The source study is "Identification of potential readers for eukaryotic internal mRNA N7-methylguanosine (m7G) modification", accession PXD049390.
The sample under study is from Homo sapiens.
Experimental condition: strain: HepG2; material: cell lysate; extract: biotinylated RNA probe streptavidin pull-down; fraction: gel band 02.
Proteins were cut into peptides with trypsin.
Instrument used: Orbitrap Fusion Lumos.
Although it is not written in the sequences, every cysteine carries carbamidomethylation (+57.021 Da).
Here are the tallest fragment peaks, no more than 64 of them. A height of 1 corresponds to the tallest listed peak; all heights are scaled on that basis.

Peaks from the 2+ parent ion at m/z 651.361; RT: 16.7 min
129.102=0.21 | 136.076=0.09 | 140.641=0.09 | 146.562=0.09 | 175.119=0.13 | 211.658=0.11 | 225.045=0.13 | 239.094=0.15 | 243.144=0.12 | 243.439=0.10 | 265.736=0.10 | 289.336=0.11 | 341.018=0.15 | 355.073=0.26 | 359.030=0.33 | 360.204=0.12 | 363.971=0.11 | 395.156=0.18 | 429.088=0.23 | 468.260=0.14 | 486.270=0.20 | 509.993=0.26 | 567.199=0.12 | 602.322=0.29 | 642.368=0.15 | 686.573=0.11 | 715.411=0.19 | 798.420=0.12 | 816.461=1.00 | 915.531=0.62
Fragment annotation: y(1) at 175.119, NK internal at 243.144, y(3) at 360.204, b(5)-H2O at 468.260, b(5) at 486.270, y(5) at 602.322, p-H2O++ at 642.368, y(6) at 715.411, y(7) at 816.461, y(8) at 915.531
Top hit: GSNKVTLLEANR 99%
Elemental formula: C54H96N18O19
Theoretical neutral mass: 1300.7099 Da
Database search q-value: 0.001
Taxon: Homo sapiens
Neutral mass: 1300.707 Da